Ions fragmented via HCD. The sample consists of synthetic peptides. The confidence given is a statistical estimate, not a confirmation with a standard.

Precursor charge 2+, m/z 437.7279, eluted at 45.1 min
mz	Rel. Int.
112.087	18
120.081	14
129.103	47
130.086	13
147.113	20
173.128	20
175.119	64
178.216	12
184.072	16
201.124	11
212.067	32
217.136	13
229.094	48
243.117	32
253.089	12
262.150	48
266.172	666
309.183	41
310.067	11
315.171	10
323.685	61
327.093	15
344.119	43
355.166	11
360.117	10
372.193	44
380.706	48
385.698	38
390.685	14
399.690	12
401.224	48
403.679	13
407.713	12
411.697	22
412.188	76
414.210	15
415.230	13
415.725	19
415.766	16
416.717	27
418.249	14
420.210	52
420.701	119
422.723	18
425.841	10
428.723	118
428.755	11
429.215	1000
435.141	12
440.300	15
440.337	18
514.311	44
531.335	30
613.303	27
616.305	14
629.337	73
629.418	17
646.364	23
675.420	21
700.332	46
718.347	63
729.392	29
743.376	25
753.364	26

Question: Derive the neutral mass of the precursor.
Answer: 873.441 Da, found by subtracting 1.00728 from the m/z and multiplying the difference by 2.

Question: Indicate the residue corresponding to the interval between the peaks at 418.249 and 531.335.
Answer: The gap equals 113.086 and corresponds to leucine or isoleucine (L/I), which has a residue mass of 113.084.

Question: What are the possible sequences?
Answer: NNDLRSR
How sure: very high, 99%

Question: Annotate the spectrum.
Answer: 175.119: y1 +R | 262.150: y2 +S | 418.249: y3 +R | 531.335: y4 +L | 266.172: y4^2 | 646.364: y5 +D | 323.685: y5^2 | 380.706: y6^2 +N | 229.094: b2 +NN | 344.119: b3 +D | 613.303: b5 +LR | 700.332: b6 +S | 401.224: y3-NH3 | 514.311: y4-NH3 | 629.337: y5-NH3 | 315.171: y5-NH3^2 | 743.376: y6-NH3 | 372.193: y6-NH3^2 | 212.067: b2-NH3 | 327.093: b3-NH3 | 428.723: prec-H2O^2 | 429.215: prec-NH3^2 | 112.087: R-NH3 immonium

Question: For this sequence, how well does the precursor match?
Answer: The expected m/z is 437.7281, making the error -0.5 ppm.